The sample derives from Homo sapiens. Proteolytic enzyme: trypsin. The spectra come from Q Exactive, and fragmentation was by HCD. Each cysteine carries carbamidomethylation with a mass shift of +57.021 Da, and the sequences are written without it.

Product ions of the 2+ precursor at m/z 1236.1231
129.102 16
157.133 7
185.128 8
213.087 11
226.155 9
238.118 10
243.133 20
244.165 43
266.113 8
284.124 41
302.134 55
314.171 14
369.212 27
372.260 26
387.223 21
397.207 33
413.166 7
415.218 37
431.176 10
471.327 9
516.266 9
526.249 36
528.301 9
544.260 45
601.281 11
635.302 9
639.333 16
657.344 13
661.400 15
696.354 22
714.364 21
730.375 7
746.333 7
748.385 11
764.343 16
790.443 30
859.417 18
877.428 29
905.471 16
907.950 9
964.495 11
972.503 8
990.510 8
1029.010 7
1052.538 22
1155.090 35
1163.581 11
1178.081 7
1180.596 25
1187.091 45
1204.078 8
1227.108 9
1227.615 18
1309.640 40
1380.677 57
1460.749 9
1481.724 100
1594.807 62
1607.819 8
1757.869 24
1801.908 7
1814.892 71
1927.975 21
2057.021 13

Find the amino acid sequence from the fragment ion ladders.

With m/z 1236.1231 and charge 2+, the precursor has a neutral mass of 2470.232 Da.

y ladder, read from the C-terminal end, beginning with water plus a proton (19.018):
y2 244.165: +225.147 = possibly K + P (order not shown)
y3 372.260: +128.095 = K
y4 471.327: +99.067 = V
y5 661.400: +190.073 = W(+3.99)
y6 790.443: +129.043 = E
y7 905.471: +115.028 = D
y8 1052.538: +147.067 = F
y9 1180.596: +128.058 = Q
y10 1309.640: +129.044 = E
y11 1380.677: +71.037 = A
y12 1481.724: +101.047 = T
y13 1594.807: +113.083 = L/I
y14 1757.869: +163.062 = Y
y15 1814.892: +57.023 = G
y16 1927.975: +113.083 = L/I
y17 2057.021: +129.046 = E
The last y ion falls 414.22 short of MH+, which corresponds to a gap (residues unknown)

b series from the N-terminal end, starting value H+ (1.007):
b? 302.134: +301.127 = a gap (residues unknown)
b? 415.218: +113.084 = L/I
b? 544.260: +129.042 = E
b? 657.344: +113.084 = L/I
b? 714.364: +57.020 = G
b? 877.428: +163.064 = Y
b? 990.510: +113.082 = L/I

Together the steps give <301.127>LELGYLTAEQFDEW[Trp->Kynurenin]VK<225.147>, with each open stretch written as its mass. Each L may be isoleucine.

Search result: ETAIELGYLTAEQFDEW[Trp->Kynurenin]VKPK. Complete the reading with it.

The gap of 301.127 is ETA, calculated 301.127.
The gap of 225.147 is PK, calculated 225.148.
Peptide mass: 2470.227 Da (calculated).

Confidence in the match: fairly high
Peak assignments: y12 (1481.724), y15 (1814.892), y13 (1594.807), y11 (1380.677), b3 (302.134), b5 (544.260), y2 (244.165), b3-H2O (284.124), y10 (1309.640), b4 (415.218), b5-H2O (526.249), b4-H2O (397.207), y6 (790.443), b8 (877.428), y3 (372.260), y9 (1180.596), y14 (1757.869), y8 (1052.538), b7-H2O (696.354), b7 (714.364), y16 (1927.975), a4 (387.223), int IE (243.133), precursor-NH3++ (1227.615), b8-H2O (859.417), y7 (905.471), b6-H2O (639.333), y1-H2O (129.102), y5 (661.400), int AIE (314.171), y17 (2057.021), b6 (657.344), b2-H2O (213.087), y16++ (964.495), precursor-H2O++ (1227.108), a5 (516.266), y15++ (907.950), y4 (471.327), y2-H2O (226.155), b9 (990.510), int AI (185.128), b9-H2O (972.503), int AI-CO (157.133), y17++ (1029.010)